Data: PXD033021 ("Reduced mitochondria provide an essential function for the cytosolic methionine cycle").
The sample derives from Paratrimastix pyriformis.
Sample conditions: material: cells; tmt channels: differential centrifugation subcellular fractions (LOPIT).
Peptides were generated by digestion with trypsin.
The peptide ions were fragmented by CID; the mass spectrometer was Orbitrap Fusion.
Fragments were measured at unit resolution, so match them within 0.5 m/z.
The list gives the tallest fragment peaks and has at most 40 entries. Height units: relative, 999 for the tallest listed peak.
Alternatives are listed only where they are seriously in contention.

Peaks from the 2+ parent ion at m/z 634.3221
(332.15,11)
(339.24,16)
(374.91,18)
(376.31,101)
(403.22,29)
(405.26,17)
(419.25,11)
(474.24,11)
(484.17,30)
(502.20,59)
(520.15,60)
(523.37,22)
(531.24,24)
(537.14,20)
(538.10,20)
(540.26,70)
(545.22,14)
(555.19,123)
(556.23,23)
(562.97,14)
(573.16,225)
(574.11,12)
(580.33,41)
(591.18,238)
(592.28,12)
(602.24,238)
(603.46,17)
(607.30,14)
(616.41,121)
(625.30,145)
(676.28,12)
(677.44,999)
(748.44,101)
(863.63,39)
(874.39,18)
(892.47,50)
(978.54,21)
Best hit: TSTDDAPGFK(+229.16) 0.99
Modified residues: a TMT 6/10/11-plex tag on K10
Chemical formula: C52[13C]4H87N12[15N]O20
Monoisotopic mass: 1266.6295 Da
Bonds covered: 8 of 9
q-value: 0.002
Observed mass: 1266.630 Da
Order not fixed by the main ion series: T1-S2
Matched peaks:
376.31,y1
502.20,b5-H2O
520.15,b5
523.37,y2
540.26,y8^2
573.16,b6-H2O
574.11,b6-H2O 13C
580.33,y3
591.18,b6
592.28,b6 13C
625.30,parent-H2O^2
677.44,y4
748.44,y5
863.63,y6
874.39,b9-H2O
892.47,b9
978.54,y7